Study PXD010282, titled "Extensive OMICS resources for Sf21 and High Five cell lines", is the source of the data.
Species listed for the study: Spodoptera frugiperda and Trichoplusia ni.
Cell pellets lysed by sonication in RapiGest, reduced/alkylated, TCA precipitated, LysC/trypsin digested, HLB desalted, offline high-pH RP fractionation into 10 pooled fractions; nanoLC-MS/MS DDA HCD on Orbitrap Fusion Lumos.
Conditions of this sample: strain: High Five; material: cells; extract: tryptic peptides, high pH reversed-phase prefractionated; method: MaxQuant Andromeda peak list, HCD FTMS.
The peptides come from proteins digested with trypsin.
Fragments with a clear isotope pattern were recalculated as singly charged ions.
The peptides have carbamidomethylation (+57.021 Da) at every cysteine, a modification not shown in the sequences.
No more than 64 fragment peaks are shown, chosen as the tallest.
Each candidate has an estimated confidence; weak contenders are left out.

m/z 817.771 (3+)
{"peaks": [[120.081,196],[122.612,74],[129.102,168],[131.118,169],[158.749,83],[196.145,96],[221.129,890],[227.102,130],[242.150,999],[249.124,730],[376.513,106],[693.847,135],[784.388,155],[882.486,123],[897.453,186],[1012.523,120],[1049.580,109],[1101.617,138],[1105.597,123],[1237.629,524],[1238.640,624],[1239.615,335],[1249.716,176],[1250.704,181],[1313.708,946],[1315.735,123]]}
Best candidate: LQLSMESIHVPDPVVSM(ox)SIKPK [0.60]
Neutral mass: 2450.291 Da
Fragment annotation: y10+ 1101.617, y12+ 1313.708, y20++ 1105.597, b2+ 242.150, y1-H2O+ 129.102, y12-CH4SO+ 1249.716